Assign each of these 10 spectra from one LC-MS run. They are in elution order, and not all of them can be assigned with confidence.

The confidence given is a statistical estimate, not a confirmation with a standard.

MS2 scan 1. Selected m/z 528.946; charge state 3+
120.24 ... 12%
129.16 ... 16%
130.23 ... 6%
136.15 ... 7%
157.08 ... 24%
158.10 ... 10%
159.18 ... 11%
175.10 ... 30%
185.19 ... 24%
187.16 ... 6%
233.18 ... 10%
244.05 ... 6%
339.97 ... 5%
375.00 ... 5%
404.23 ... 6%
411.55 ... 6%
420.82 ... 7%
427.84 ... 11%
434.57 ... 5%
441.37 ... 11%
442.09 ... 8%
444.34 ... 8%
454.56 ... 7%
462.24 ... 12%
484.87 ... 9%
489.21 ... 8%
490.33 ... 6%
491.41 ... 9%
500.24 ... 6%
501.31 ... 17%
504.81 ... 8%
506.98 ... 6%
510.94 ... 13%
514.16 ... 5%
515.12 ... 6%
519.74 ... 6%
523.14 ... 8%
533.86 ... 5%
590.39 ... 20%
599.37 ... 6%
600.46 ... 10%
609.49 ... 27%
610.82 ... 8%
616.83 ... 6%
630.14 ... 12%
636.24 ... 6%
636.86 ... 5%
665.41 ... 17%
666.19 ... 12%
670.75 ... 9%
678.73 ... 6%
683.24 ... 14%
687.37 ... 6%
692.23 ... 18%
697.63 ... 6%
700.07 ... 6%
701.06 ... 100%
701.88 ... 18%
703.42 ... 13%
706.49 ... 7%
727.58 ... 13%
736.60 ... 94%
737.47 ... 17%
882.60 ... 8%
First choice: IAAAFRDHLTAQDR
Est. probability: 99%
Modifications: none | Formula: C68H109N23O21 | Explained intensity: 48% | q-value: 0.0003 | Neutral mass: 1583.816 Da
Marked peaks:
y12^2+: 701.06
y13^2+: 736.60
y1: 175.10
b2: 185.19
a2 or y1-H2O: 157.08
y5: 590.39
y11^2+: 665.41
y13-H2O^2+ or b7-H2O: 727.58
y6: 703.42
y10^2+: 630.14
immonium F: 120.24
y13^3+: 491.41
y4: 489.21
b8^2+: 442.09
b8: 882.60
y7^2+: 420.82

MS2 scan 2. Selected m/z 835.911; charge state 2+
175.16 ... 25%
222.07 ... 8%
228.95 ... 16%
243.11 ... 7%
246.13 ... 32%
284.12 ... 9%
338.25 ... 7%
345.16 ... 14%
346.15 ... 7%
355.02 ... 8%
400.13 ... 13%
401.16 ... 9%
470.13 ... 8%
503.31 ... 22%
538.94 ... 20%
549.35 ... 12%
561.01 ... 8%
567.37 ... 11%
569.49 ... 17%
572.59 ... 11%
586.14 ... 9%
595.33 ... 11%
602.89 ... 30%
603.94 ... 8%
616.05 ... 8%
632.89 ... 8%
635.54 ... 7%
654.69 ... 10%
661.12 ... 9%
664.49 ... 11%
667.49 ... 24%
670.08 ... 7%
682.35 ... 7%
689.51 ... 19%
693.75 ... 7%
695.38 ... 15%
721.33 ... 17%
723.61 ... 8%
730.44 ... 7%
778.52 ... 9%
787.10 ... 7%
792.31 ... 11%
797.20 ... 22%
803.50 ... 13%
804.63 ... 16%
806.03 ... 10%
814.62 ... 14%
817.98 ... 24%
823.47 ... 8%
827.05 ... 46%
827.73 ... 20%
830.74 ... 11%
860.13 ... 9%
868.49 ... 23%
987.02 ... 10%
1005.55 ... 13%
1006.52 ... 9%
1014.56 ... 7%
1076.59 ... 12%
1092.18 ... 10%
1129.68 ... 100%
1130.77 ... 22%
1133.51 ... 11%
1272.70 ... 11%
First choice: [Gln->pyro-Glu]-QLLEAGAHFGHQSHR
Est. probability: 99%
Modifications: cyclisation to pyroglutamate on the N-terminus | Formula: C73H107N25O21 | Explained intensity: 34% | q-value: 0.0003 | Neutral mass: 1669.807 Da
Marked peaks:
parent-H2O^2+: 827.05
y11^2+: 602.89
y1: 175.16
y12^2+: 667.49
y7: 868.49
y8^2+: 503.31
y9^2+: 538.94
y6: 721.33
y8: 1005.55
b8: 803.50
y9: 1076.59
a6 or y10^2+: 567.37
y5: 664.49
b6: 595.33
y10: 1133.51
b12: 1272.70
y8 isotope: 1006.52
b3: 338.25

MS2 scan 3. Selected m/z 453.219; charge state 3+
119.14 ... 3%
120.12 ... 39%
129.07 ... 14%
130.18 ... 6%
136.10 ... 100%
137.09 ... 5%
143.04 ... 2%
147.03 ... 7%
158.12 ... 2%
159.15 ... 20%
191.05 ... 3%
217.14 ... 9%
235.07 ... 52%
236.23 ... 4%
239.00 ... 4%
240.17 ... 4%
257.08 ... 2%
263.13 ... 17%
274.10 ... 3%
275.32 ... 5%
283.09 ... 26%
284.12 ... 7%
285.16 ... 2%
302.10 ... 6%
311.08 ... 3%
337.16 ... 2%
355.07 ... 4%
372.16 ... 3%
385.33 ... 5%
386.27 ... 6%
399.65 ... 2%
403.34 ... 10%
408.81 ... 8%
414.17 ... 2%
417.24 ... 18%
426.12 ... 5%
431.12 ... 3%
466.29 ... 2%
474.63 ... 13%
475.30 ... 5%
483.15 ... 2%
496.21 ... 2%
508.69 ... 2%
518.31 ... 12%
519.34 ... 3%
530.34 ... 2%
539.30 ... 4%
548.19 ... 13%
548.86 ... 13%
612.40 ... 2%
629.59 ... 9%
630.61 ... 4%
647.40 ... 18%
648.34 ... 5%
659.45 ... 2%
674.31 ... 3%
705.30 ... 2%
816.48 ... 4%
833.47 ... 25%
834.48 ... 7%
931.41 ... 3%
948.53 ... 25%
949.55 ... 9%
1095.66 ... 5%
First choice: VYFDWEDQKK
Est. probability: 99%
Modifications: none | Formula: C64H88N14O19 | Explained intensity: 72% | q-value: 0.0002 | Neutral mass: 1356.635 Da
Marked peaks:
immonium Y: 136.10
a2: 235.07
immonium F: 120.12
y7: 948.53
y6: 833.47
immonium W: 159.15
y5: 647.40
y6^2+: 417.24
b2: 263.13
y1-H2O: 129.07
y7^2+: 474.63
y8^2+: 548.19
y4: 518.31
y3: 403.34
y7 isotope: 949.55
y1: 147.03
y6 isotope: 834.48
y3-NH3: 386.27
y5 isotope: 648.34
y3-H2O: 385.33
y2: 275.32
y8: 1095.66
y8-H2O^2+: 539.30
y6-NH3: 816.48
y4 isotope: 519.34

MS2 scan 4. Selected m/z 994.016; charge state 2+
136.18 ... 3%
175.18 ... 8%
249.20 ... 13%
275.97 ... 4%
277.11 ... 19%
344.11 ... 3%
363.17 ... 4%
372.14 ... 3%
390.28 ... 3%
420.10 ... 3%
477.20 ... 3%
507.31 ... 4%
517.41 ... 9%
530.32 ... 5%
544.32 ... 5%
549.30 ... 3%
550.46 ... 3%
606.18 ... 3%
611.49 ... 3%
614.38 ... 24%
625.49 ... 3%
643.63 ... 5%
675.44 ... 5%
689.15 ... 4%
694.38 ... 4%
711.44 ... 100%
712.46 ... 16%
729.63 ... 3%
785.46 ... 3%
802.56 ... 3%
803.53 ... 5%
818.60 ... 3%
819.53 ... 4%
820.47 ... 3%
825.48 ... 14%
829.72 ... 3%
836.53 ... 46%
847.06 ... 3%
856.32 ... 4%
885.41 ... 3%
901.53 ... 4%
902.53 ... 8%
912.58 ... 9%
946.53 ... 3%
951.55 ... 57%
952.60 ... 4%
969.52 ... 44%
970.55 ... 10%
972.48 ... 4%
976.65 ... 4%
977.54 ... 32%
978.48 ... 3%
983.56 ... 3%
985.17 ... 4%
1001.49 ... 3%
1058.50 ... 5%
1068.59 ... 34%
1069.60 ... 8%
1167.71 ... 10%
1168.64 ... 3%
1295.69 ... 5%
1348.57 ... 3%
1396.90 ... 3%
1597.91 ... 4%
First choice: YLLSNTQVVGSNPPPGSTR
Est. probability: 99%
Modifications: none | Formula: C86H139N25O29 | Explained intensity: 73% | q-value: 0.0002 | Neutral mass: 1986.017 Da
Marked peaks:
y7: 711.44
y10-H2O: 951.55
y10: 969.52
y11: 1068.59
y6: 614.38
b2: 277.11
y7 isotope: 712.46
y8: 825.48
a2: 249.20
y12: 1167.71
y10 isotope: 970.55
y5: 517.41
y9 or y18^2+: 912.58
y11 isotope: 1069.60
b8-NH3: 902.53
y1: 175.18
y13: 1295.69
b7-NH3: 803.53
b6-NH3: 675.44
b10-NH3: 1058.50
y10-H2O isotope: 952.60
b8-H2O: 901.53
y16: 1597.91
y7-NH3: 694.38
y3: 363.17
parent-H2O^2+: 985.17
y12 isotope: 1168.64
y14: 1396.90
b3-H2O: 372.14
b7-H2O: 802.56
b3: 390.28
b7: 820.47
b4: 477.20
b9-NH3: 1001.49

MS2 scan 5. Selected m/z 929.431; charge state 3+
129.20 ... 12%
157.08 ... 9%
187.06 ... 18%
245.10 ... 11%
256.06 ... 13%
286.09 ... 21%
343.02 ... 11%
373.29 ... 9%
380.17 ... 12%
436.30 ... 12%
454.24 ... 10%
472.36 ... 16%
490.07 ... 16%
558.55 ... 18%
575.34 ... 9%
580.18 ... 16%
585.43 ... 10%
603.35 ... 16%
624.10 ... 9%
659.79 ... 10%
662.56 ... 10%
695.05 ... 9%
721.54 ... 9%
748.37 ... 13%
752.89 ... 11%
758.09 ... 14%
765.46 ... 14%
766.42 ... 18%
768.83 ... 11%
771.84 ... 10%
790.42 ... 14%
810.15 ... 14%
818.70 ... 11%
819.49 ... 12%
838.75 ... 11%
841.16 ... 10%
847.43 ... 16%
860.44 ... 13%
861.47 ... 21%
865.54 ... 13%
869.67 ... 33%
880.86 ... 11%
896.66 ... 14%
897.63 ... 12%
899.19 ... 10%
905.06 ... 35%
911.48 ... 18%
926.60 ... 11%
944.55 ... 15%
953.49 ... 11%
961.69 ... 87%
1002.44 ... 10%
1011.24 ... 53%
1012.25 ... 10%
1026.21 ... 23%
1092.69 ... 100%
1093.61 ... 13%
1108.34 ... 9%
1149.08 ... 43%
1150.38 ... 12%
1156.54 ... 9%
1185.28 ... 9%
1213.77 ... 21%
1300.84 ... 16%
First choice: ADSSELYVLATGFRGEAGAKDAADEQD
Est. probability: 90%
Modifications: none | Formula: C117H180N32O47 | Explained intensity: 52% | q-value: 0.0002 | Neutral mass: 2785.271 Da
Marked peaks:
y21^2+: 1092.69
y19^2+: 961.69
y20^2+: 1011.24
y22^2+: 1149.08
y18^2+: 905.06
y17^2+: 869.67
y23^2+: 1213.77
b7: 766.42
b2: 187.06
y17^3+: 580.18
b5 or b9^2+: 490.07
b8-H2O: 847.43
y25^2+: 1300.84
b6: 603.35
y15^2+: 790.42
b3-H2O: 256.06
b7-H2O: 748.37
b8: 865.54
y24^3+: 838.75
y2-NH3: 245.10
a6: 575.34

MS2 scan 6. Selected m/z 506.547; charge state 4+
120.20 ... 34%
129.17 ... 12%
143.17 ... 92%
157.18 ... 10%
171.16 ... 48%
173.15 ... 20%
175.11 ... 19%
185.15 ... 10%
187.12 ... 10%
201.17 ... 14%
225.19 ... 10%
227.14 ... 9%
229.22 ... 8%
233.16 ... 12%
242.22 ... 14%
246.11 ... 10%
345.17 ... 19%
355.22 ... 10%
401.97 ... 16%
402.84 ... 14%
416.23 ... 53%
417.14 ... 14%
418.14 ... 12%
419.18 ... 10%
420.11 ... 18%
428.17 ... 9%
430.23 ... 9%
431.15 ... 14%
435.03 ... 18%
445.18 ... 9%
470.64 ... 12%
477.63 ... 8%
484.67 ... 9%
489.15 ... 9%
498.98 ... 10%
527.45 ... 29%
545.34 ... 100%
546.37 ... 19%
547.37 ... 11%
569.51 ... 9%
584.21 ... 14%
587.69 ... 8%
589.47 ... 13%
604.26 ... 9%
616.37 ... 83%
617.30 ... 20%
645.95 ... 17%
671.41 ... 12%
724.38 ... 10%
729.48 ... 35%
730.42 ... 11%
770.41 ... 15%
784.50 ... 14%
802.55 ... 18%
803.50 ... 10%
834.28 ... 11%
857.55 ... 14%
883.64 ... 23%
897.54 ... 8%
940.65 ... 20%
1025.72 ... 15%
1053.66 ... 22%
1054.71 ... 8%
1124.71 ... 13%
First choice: AVVSANRLELLQIAEAVAR
Est. probability: 99%
Modifications: none | Formula: C88H155N27O27 | Explained intensity: 57% | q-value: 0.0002 | Neutral mass: 2022.159 Da
Marked peaks:
y5: 545.34
a2: 143.17
y6: 616.37
y4: 416.23
b2: 171.16
y7: 729.48
b10^2+: 527.45
b10: 1053.66
y3^2+: 173.15
b9: 940.65
y6 isotope: 617.30
y3: 345.17
y1: 175.11
y5 isotope: 546.37
y8: 857.55
b11^2+: 584.21
a3: 242.22
y4 isotope: 417.14
y15^2+: 834.28
y7 isotope: 730.42
y2: 246.11
y1-H2O: 157.18
b10 isotope: 1054.71

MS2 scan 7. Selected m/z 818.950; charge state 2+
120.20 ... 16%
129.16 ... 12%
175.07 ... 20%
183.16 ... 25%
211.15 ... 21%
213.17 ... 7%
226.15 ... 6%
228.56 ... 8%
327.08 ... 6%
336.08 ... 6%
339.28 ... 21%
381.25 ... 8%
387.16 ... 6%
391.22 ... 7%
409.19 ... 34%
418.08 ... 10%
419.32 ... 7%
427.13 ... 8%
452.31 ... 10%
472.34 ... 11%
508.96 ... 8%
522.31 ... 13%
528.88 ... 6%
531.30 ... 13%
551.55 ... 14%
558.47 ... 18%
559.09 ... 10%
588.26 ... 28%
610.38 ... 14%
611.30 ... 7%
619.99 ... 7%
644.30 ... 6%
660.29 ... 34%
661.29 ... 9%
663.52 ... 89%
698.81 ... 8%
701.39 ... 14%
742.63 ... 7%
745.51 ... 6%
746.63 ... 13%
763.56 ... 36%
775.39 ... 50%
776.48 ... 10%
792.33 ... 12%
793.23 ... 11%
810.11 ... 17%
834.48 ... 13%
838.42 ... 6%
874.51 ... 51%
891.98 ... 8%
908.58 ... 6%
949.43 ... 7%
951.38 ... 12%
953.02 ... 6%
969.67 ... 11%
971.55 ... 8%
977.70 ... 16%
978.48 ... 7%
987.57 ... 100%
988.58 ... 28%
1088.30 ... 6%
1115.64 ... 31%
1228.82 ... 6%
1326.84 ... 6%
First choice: [Gln->pyro-Glu]-QSLPLKLVDELGGER
Est. probability: 99%
Modifications: cyclisation to pyroglutamate on the N-terminus | Formula: C72H121N19O24 | Explained intensity: 59% | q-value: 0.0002 | Neutral mass: 1635.885 Da
Marked peaks:
y9: 987.57
y12^2+: 663.52
y8: 874.51
y7: 775.39
b7 or y14^2+: 763.56
b4: 409.19
y6: 660.29
y10: 1115.64
y9 isotope: 988.58
y1: 175.07
y10^2+: 558.47
parent-H2O^2+: 810.11
b9: 977.70
b11^2+: 610.38
y5: 531.30
b5: 522.31
y7 isotope: 776.48
y6 isotope: 661.29
a4: 381.25
b4-H2O: 391.22
y11: 1228.82
b7-H2O: 745.51

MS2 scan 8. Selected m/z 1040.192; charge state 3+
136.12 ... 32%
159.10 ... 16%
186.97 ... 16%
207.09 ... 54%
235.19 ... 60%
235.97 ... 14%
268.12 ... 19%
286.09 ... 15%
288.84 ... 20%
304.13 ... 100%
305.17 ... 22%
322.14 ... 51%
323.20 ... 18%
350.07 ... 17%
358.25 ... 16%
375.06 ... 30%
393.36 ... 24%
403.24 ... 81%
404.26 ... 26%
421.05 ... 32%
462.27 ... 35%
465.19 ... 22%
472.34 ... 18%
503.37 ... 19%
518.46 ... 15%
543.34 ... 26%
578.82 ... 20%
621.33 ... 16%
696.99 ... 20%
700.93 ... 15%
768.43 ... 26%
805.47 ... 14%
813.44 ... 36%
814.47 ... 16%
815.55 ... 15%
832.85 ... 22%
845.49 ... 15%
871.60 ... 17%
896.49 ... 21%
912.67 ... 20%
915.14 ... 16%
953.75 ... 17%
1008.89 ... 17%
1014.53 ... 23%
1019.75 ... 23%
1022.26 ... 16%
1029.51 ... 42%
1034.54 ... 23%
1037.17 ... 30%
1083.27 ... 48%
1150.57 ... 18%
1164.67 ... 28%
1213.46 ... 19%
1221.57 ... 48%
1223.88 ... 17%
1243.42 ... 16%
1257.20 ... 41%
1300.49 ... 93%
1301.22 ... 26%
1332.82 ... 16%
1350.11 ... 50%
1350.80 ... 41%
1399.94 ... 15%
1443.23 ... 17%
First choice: AYSVVSANYEEELEFFSIKVPNGPLTSK
Est. probability: 90%
Modifications: none | Formula: C143H216N32O46 | Explained intensity: 45% | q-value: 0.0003 | Neutral mass: 3117.554 Da
Marked peaks:
b3-H2O or b6^2+: 304.13
y23^2+: 1300.49
b4-H2O: 403.24
b2: 235.19
a2: 207.09
b3: 322.14
y24^2+: 1350.11
y21^2+: 1221.57
y8: 813.44
immonium Y: 136.12
b4: 421.05
y14^2+: 768.43
b4-H2O isotope: 404.26
parent-H2O^3+: 1034.54
y9: 912.67
b11: 1213.46
b26^2+ or y26^2+: 1443.23
y17^2+: 953.75
y8 isotope: 814.47

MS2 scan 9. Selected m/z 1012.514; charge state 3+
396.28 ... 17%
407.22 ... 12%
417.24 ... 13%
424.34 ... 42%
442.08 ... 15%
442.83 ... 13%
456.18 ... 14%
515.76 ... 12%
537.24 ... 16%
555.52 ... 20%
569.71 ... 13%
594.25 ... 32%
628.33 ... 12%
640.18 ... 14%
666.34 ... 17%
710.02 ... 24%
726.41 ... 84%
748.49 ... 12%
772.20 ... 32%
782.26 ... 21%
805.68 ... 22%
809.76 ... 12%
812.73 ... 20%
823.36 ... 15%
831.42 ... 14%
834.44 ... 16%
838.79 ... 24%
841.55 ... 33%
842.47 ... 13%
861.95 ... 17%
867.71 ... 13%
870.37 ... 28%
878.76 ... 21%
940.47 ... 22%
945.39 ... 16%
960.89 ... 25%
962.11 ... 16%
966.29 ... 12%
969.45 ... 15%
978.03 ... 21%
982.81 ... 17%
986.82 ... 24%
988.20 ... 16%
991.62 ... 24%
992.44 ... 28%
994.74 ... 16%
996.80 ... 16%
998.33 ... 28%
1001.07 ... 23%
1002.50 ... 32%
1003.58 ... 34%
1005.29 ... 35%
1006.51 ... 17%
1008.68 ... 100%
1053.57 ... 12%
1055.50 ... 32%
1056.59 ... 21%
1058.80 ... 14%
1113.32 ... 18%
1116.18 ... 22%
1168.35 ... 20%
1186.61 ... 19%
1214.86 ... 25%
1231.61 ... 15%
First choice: LGLSLAPASEIGLGDEGVAVMDVDPDGPAAAK
Est. probability: 45%
Could also be: LGLSLAPASELGLGDEGVAVMDVDPDGPAAAK - 45%
Neutral mass: 3034.520 Da
Marked peaks for the first candidate:
y8: 726.41
y9: 841.55
y11: 1055.50
y12^2+: 594.25
y21^2+: 992.44
y10: 940.47
y11 isotope: 1056.59
b6 or b12^2+: 555.52
y12: 1186.61
y9-H2O: 823.36
y9 isotope: 842.47

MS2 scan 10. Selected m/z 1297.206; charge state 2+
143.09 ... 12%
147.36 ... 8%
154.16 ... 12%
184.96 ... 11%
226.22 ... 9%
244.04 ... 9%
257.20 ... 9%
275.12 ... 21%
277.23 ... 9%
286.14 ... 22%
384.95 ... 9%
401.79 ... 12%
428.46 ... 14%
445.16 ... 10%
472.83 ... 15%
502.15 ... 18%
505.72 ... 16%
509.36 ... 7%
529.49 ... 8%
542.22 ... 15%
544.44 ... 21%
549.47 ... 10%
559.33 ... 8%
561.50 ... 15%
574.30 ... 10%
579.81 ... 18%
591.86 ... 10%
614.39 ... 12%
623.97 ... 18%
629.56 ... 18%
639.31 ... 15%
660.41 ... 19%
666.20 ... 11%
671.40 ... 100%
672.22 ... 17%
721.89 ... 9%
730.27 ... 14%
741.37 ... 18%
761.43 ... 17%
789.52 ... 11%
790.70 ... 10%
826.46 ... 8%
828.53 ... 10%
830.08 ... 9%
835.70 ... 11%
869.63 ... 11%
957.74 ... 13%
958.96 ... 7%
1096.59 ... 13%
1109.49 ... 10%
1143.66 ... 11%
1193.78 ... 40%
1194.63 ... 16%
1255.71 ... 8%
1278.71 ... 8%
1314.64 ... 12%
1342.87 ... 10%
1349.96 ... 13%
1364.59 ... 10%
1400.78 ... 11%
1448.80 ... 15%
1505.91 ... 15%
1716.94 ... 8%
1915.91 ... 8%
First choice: DGLVQFPTVMGGVVPVINVPGIEAGK
Est. probability: 90%
Modifications: none | Formula: C118H193N29O34S | Explained intensity: 36% | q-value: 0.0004 | Neutral mass: 2592.397 Da
Marked peaks:
y7: 671.40
y12: 1193.78
b3: 286.14
y3: 275.12
b6: 660.41
y7 isotope: 672.22
y12 isotope: 1194.63
y16: 1505.91
y15: 1448.80
y11: 1096.59
b9: 957.74
b14: 1400.78
y6: 574.30
y3-H2O: 257.20
y1: 147.36

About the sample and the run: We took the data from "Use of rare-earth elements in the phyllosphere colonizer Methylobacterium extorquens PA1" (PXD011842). Sample from Methylorubrum extorquens PA1. Experimental condition: strain: PA1; material: bacterial cells. Digestion enzyme: trypsin. Spectra were acquired by HCD fragmentation; the instrument was Orbitrap Fusion. MS2 resolution: low (0.5 m/z tolerance).